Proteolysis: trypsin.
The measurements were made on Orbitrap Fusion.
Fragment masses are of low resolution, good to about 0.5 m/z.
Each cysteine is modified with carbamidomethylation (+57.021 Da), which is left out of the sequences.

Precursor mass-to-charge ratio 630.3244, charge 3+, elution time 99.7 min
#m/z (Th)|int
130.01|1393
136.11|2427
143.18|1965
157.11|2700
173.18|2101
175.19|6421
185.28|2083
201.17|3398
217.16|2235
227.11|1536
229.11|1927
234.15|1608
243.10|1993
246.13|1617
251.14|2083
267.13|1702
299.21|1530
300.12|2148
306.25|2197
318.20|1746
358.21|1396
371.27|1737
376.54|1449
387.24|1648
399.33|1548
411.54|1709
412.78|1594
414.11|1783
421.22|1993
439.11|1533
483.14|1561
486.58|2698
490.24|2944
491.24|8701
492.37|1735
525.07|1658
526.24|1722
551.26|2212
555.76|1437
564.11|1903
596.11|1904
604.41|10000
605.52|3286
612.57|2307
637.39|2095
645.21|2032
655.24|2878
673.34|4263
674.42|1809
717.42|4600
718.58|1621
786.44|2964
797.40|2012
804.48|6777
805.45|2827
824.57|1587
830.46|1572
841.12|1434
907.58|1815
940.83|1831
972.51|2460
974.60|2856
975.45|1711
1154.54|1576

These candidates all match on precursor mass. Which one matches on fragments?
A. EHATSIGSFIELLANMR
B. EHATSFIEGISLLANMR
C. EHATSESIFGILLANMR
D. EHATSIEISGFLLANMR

B

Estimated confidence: 0.99
Peak labels: 175.19 y1+; 306.25 y2+; 491.24 y4+; 246.13 y4++; 604.41 y5+; 717.42 y6+; 804.48 y7+; 974.60 y9+; 267.13 b2+; 526.24 b5+; 673.34 b6+; 786.44 b7+; 972.51 b9+; 157.11 y1-H2O+; 421.22 b4-H2O+; 492.37 y4+ isotope; 605.52 y5+ isotope; 674.42 b6+ isotope; 718.58 y6+ isotope; 805.45 y7+ isotope; 975.45 y9+ isotope